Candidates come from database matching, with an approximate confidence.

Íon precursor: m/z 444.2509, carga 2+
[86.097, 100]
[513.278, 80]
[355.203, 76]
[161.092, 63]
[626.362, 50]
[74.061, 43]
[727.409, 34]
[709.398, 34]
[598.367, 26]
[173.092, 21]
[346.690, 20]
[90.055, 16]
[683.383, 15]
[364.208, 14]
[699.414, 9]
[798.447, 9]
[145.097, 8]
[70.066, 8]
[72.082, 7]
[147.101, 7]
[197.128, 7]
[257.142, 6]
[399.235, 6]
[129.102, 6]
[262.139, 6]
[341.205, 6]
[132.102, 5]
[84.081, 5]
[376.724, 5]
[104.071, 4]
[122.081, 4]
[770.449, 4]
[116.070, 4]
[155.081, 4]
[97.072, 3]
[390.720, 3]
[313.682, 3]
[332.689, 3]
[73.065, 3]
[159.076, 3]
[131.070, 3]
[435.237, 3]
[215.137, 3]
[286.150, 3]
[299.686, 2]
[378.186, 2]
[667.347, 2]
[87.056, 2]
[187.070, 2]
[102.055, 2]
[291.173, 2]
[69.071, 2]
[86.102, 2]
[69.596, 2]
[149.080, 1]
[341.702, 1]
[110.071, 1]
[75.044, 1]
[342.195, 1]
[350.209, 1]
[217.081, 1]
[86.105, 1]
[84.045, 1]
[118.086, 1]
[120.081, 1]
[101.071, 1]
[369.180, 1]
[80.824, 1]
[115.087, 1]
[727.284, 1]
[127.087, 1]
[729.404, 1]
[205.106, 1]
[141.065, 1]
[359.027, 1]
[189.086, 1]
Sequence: RELNITAA
Estimated confidence: 99%
Share of listed intensity explained: 80% | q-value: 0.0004 | Source protein: Small ribosomal subunit protein eS7 (RPS7, P62081) | Precursor neutral mass: 886.487 Da | Order not fixed by the main ion series: R1-E2
Ion assignments:
- imm. L/I, 86.097
- b4, 513.278
- b6-18(2+), 355.203
- y2, 161.092
- b5, 626.362
- imm. T, 74.061
- b6, 727.409
- b6-18, 709.398
- a5, 598.367
- internal TA, 173.092
- y1, 90.055
- b6(2+), 364.208
- a6, 699.414
- b7, 798.447
- internal TA-28, 145.097
- internal IT-18, 197.128
- b4(2+), 257.142
- b3, 399.235
- y3, 262.139
- a7, 770.449
- internal TA-18, 155.081
- b7-18(2+), 390.720
- b5(2+), 313.682
- internal IT, 215.137
- b2, 286.150
- imm. N, 87.056
- imm. E, 102.055
- imm. E-18, 84.045

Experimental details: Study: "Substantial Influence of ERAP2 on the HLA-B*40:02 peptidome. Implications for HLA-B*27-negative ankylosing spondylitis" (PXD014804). Sample species: Homo sapiens. Experimental condition: strain: HMy2.C1R transfected with HLA-B*40:02; material: B lymphoblastoid cells; extract: HLA class I-bound peptides (W6/32 immunoaffinity, acid elution). Protease digestion: not performed. Acquisition details: instrument Q Exactive, fragmentation HCD.